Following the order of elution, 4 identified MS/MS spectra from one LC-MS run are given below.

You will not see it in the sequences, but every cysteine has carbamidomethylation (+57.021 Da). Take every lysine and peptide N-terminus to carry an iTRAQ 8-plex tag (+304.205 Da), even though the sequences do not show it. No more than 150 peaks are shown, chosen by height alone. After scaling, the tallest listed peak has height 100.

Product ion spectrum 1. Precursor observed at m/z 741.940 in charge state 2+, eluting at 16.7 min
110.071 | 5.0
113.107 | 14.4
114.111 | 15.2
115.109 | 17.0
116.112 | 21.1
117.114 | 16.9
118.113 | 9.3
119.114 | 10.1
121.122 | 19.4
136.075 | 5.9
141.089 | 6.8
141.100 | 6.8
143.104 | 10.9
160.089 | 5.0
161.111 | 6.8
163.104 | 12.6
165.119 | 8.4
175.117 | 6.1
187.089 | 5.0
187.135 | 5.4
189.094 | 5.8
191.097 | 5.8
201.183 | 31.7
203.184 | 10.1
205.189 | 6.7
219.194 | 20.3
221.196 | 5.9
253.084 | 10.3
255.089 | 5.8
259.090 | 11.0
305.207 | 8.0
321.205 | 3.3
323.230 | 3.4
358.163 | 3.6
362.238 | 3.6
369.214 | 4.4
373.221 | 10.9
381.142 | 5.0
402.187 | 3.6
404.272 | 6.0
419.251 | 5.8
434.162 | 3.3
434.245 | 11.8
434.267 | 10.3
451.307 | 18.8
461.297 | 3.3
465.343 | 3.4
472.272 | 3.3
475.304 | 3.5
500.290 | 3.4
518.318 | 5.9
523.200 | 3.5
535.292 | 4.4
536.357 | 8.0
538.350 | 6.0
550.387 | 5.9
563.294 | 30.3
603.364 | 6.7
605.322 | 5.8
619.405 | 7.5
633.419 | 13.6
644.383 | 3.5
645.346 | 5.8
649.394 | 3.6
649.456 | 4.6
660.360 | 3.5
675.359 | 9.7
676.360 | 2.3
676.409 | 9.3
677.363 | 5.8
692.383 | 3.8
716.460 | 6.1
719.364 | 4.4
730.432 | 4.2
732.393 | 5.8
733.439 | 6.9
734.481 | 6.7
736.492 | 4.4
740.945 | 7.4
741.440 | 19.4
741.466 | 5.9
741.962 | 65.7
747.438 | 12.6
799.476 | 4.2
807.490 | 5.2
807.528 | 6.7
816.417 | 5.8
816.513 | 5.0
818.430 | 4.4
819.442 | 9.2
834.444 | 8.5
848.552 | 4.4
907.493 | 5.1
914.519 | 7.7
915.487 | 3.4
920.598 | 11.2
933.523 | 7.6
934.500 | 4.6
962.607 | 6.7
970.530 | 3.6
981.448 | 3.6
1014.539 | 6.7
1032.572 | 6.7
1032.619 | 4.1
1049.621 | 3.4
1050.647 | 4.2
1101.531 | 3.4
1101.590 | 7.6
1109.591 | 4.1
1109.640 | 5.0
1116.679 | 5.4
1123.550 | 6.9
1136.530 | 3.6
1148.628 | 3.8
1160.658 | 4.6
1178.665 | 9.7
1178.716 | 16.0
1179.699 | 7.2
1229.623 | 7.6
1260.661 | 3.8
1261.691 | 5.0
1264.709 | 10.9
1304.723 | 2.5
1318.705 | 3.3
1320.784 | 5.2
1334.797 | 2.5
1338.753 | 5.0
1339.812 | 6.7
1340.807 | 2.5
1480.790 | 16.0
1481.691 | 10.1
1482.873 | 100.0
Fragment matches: 563.294 [b2], 116.112 [tag reporter], 121.122 [tag reporter], 115.109 [tag reporter], 117.114 [tag reporter], 114.111 [tag reporter], 113.107 [tag reporter], 920.598 [y6], 119.114 [tag reporter], 118.113 [tag reporter], 834.444 [b5], 933.523 [b6], 733.439 [precursor-NH3++], 1032.572 [b7], 807.528 [y5], 404.272 [y5++], 550.387 [y2], 649.456 [y3], 736.492 [y4], 1032.619 [y7-NH3]
What it could be:
1. EEIASVVK (confidence 0.90)
Theoretical neutral mass: 1481.8915 Da; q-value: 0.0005; Stretches of unproven order: E1-E2

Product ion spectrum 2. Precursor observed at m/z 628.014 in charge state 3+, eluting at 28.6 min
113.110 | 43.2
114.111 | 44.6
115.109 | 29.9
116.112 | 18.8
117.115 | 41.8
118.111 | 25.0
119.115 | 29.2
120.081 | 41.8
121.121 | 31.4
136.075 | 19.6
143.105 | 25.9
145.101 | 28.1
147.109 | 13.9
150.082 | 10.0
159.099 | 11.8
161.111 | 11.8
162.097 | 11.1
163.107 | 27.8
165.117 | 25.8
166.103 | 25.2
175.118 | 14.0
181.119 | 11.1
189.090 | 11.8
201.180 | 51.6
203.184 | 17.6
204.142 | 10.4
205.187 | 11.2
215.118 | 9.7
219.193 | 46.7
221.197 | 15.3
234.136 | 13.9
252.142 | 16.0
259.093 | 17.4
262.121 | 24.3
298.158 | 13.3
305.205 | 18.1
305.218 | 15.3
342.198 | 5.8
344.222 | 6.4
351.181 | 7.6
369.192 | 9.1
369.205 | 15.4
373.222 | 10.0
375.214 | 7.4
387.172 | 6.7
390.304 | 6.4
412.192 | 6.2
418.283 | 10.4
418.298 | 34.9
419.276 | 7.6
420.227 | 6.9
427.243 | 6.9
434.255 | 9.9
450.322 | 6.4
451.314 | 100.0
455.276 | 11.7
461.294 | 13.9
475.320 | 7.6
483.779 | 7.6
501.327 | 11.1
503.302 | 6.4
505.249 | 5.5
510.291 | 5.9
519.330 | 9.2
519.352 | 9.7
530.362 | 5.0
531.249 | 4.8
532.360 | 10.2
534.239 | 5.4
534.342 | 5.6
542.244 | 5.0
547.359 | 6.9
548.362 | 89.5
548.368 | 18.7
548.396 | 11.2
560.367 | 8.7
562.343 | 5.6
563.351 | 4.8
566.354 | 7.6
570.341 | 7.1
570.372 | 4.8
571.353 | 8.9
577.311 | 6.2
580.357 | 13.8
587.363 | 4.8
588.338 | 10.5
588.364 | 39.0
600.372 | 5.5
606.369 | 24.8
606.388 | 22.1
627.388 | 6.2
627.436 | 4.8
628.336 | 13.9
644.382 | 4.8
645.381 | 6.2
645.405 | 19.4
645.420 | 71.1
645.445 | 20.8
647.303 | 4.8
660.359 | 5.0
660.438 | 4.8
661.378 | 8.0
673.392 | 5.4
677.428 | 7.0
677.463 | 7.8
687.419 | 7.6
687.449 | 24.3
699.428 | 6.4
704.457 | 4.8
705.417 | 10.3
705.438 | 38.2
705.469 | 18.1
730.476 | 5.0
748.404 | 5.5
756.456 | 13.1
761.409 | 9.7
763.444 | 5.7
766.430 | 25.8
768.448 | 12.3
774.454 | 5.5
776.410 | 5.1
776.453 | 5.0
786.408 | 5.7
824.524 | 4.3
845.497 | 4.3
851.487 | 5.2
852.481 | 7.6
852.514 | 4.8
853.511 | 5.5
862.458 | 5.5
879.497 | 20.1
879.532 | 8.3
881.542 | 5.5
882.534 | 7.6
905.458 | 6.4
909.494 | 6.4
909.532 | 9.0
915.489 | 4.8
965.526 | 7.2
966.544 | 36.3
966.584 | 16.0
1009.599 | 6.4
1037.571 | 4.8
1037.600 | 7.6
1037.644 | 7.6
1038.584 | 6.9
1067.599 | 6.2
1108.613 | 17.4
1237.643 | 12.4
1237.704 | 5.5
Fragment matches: 451.314 [y1], 114.111 [tag reporter], 113.110 [tag reporter], 117.115 [tag reporter], 966.544 [b7], 121.121 [tag reporter], 115.109 [tag reporter], 119.115 [tag reporter], 118.111 [tag reporter], 136.075 [imm. Y], 116.112 [tag reporter], 1108.613 [b9], 475.320 [b2], 1037.600 [b8], 566.354 [y2], 1009.599 [a8], 562.343 [b3], 774.454 [y4]
What it could be:
1. GISYAAVAAHADK (confidence 0.90)
Theoretical neutral mass: 1881.0570 Da; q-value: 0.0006; Stretches of unproven order: G1-I2, Y4-V7, H10-A11

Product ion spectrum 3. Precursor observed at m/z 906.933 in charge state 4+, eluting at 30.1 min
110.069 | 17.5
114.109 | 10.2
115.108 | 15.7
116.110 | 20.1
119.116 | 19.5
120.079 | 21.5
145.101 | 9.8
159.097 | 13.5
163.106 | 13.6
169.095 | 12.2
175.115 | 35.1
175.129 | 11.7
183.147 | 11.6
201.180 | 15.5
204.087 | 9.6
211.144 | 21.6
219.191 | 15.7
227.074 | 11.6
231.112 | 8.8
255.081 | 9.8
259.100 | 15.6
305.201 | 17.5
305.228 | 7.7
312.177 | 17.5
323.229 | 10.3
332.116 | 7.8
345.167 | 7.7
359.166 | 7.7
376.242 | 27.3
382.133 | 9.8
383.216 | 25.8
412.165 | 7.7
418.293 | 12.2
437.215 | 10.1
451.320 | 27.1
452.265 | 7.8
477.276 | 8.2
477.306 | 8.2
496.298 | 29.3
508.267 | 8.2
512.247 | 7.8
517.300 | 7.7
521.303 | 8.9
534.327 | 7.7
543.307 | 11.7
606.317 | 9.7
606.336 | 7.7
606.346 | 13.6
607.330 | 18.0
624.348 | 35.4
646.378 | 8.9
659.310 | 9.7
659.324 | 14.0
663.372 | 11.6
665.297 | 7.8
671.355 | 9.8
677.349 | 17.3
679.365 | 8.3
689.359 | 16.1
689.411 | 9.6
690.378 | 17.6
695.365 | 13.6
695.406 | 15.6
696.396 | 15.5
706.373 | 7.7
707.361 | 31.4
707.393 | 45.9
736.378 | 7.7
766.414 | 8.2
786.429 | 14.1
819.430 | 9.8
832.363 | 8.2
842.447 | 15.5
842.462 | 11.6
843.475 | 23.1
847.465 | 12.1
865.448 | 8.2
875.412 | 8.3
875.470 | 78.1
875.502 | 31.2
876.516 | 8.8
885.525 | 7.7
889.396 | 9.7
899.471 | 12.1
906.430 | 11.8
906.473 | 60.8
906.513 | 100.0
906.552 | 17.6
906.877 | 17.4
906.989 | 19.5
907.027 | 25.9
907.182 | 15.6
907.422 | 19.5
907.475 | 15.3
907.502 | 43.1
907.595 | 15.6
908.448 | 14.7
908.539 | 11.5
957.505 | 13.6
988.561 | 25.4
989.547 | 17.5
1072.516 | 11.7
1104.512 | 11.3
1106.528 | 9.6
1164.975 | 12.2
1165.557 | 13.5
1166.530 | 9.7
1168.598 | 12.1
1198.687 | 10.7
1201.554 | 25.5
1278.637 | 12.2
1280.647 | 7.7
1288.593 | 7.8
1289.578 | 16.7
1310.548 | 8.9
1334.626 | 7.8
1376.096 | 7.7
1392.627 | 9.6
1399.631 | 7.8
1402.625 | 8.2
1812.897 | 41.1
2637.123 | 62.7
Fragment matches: 875.470 [b6], 2637.123 [y23], 707.393 [b4], 624.348 [y5], 496.298 [y4], 383.216 [y3], 1201.554 [y10], 988.561 [b7], 116.110 [tag reporter], 119.116 [tag reporter], 607.330 [y5-NH3], 110.069 [imm. H], 312.177 [y2], 115.108 [tag reporter], 695.406 [y6], 786.429 [b5-H2O], 957.505 [y8], 1072.516 [y9], 842.462 [y7], 1198.687 [b9], 114.109 [tag reporter], 382.133 [int HED], 1310.548 [y23-NH3++], 477.306 [b2], 1402.625 [y25-NH3++], 1288.593 [y11], 1334.626 [b22++], 1399.631 [y12-H2O], 606.336 [b3]
What it could be:
1. ATETPALPLVNANHEDDDESEDDFAQLAHR (confidence 0.99)
Theoretical neutral mass: 3623.6919 Da; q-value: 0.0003; Stretches of unproven order: A1-T2, P5-A6, P8-L9, V10-E19, H29-R30

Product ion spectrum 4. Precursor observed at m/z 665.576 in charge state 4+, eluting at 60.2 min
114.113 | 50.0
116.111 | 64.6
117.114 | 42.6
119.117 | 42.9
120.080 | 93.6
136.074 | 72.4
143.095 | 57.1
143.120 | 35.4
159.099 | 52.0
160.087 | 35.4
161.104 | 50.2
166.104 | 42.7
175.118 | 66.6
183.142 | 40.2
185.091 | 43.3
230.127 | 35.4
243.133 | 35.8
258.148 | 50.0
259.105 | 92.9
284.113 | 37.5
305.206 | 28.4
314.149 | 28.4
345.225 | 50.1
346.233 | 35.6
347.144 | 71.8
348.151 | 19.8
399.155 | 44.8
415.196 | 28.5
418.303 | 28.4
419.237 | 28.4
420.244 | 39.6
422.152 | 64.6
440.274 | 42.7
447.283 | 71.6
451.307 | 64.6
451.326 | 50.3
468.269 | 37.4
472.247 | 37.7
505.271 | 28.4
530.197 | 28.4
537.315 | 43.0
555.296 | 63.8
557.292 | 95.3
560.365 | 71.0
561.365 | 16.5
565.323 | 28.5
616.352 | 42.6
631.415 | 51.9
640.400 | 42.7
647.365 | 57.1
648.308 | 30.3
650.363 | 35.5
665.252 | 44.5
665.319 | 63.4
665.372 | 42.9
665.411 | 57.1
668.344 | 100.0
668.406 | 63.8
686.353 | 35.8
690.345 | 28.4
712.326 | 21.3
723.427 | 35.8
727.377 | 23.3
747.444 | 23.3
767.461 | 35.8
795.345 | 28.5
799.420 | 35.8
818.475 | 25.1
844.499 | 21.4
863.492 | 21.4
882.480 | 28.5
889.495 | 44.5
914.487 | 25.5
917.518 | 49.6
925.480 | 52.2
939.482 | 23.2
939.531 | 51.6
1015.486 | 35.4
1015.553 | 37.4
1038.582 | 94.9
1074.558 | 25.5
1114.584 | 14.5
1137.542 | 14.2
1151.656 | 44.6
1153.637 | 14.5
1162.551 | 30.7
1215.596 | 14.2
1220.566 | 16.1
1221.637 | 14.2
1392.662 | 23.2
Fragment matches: 668.344 [y6-H2O], 557.292 [y5], 1038.582 [b7], 136.074 [imm. Y], 175.118 [y1], 116.111 [tag reporter], 555.296 [b2], 345.225 [y3], 114.113 [tag reporter], 1151.656 [b8], 119.117 [tag reporter], 440.274 [a1], 640.400 [a3], 117.114 [tag reporter], 468.269 [b1], 686.353 [y6], 767.461 [b4], 799.420 [y7], 1015.486 [y9], 1162.551 [y10], 882.480 [b5]
What it could be:
1. YSLVDGVIMNTFTDLEPDAVR (confidence 0.99)
Theoretical neutral mass: 2658.3518 Da; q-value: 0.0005; Stretches of unproven order: L3-V4, G6-V7, M9-T11, T13-D14, P17-D18, A19-V20

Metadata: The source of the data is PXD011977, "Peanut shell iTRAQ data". Sample from Arachis hypogaea. Sample details: run type: fraction series; material: shell; extract: high-pH reversed-phase peptide fraction; itraq channels: mixed treatment conditions. The proteins had been digested by trypsin. Tandem mass spectra were obtained on TripleTOF 5600.